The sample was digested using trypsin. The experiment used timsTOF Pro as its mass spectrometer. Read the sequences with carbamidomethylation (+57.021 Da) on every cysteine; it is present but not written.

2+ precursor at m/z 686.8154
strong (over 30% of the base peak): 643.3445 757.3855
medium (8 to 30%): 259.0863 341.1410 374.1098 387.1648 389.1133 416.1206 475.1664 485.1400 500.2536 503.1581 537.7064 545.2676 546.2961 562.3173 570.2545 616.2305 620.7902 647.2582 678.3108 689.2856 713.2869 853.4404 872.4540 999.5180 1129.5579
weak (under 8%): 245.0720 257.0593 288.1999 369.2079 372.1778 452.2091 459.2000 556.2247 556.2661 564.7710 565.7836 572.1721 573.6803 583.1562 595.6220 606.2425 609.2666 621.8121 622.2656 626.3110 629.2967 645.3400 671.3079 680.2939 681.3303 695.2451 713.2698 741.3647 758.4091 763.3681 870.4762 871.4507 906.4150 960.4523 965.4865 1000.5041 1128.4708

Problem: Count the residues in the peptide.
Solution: 11 residues long.

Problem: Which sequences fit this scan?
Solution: DEEELNPENKR, probability 99%

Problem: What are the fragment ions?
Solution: y4 546.2961; y5 643.3445; y6 757.3855; y7 870.4762; y8 999.5180; y8(2+) 500.2536; y9(2+) 564.7710; y10(2+) 629.2967; b2 245.0720; b3 374.1098; b4 503.1581; b5 616.2305; y5-NH3 626.3110; y7-NH3 853.4404; y9-NH3(2+) 556.2661; y10-NH3(2+) 620.7902; b4-H2O 485.1400; b6-NH3 713.2698; parent-NH3(2+) 678.3108; int NPE 341.1410